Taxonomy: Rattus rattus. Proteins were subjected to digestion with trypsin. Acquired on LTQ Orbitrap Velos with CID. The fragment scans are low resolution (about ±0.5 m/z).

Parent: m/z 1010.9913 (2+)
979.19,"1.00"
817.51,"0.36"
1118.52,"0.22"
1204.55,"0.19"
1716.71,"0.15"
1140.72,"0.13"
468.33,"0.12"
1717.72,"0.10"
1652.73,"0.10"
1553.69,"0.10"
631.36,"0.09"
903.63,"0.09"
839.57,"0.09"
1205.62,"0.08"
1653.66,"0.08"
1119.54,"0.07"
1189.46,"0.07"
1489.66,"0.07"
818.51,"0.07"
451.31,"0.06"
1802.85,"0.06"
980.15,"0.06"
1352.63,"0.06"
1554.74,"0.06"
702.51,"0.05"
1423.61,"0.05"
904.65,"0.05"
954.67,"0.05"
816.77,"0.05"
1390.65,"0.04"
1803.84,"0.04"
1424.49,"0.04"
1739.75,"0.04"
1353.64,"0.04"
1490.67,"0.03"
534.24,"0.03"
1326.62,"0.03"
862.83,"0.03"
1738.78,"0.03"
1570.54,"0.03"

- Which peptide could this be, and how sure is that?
  [iTRAQ8plex]-YYADGEDAYAM[Oxidation]K[iTRAQ8plex]
Match probability: 99%

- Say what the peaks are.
  451.31 y1; 468.33 b1; 631.36 b2; 702.51 b3; 817.51 b4; 818.51 b4 iso1; 903.63 y5; 904.65 y5 iso1; 1118.52 b7; 1119.54 b7 iso1; 1189.46 b8; 1204.55 y8; 1205.62 y8 iso1; 1352.63 b9; 1353.64 b9 iso1; 1390.65 y10; 1423.61 b10; 1424.49 b10 iso1; 1553.69 y11; 1554.74 y11 iso1; 1570.54 b11

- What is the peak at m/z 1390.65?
  The signal at m/z 1390.65 is annotated y10: the last 10 residues (ADGEDAYAMK), charge 1+.

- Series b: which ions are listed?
  b1, b2, b3, b4, b7, b8, b9, b10 and b11.

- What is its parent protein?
  N-alpha-acetyltransferase 11 (Naa11, Q4V8K3, Rattus norvegicus), residues 137 to 148; the same sequence is also encoded elsewhere (other genes: 3).